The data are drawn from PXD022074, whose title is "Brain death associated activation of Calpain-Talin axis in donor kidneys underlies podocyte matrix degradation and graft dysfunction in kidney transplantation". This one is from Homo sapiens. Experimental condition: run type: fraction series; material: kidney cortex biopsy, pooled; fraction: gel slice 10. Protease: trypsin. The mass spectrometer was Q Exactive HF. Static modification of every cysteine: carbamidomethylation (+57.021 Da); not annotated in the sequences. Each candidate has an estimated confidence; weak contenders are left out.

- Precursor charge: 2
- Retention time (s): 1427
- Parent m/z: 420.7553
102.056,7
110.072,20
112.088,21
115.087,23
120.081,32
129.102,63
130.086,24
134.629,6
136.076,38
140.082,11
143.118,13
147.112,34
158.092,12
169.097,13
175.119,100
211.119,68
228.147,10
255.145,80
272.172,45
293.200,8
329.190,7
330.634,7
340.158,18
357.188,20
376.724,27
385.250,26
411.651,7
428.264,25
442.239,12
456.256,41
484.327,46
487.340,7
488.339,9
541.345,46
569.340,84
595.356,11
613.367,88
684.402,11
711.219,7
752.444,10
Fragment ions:
* 175.12 = y1 +R
* 272.17 = y2 +P
* 484.33 = y4 +VI
* 613.37 = y5 +E
* 228.15 = b2 +AR
* 357.19 = b3 +E
* 456.26 = b4 +V
* 569.34 = b5 +I
* 158.09 = y1-NH3
* 255.15 = y2-NH3
* 595.36 = y5-H2O
* 752.44 = y6-NH3
* 376.72 = y6-NH3 2+
* 211.12 = b2-NH3
* 340.16 = b3-NH3
* 329.19 = a3
* 428.26 = a4
* 541.35 = a5
* 102.06 = immonium E
* 112.09 = immonium R-NH3
Likeliest peptide: AREVIPR (strong)
Modified residues: none
Matched intensity: 67%
Backbone bonds with an ion: 5 of 6
Order not shown by the fragments: A1-R2